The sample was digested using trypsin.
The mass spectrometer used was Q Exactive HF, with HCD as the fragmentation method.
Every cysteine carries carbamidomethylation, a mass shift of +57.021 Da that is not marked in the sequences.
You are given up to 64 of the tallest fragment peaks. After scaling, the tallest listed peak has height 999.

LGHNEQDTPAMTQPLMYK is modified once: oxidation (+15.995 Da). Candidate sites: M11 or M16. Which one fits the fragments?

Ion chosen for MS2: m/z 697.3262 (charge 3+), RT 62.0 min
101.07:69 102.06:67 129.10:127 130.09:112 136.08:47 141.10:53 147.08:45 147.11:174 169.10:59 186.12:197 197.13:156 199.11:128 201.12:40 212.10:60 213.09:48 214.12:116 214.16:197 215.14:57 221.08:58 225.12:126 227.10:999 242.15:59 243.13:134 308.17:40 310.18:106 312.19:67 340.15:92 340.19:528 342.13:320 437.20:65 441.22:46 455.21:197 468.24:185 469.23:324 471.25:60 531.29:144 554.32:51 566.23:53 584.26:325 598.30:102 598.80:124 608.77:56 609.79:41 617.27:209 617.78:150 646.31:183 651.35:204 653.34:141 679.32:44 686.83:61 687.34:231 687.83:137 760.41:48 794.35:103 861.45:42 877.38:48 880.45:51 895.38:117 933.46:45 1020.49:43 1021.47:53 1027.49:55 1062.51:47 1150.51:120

Ion(s) y3 at 441.22, y5 at 651.35 and y7 at 880.45: match for M11, no match for M16. M11 carries the modification: LGHNEQDTPAM(ox)TQPLMYK.

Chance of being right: 99%
Fragment ions:
147.11	y1
310.18	y2
441.22	y3
651.35	y5
880.45	y7
1027.49	y8
598.30	y10^2
308.17	b3
679.32	b6
794.35	b7
895.38	b8
129.10	y1-H2O
130.09	y1-NH3
147.08	y2-NH3^2
877.38	b8-H2O
101.07	immonium Q
102.06	immonium E
136.08	immonium Y
598.80	y10^2 13C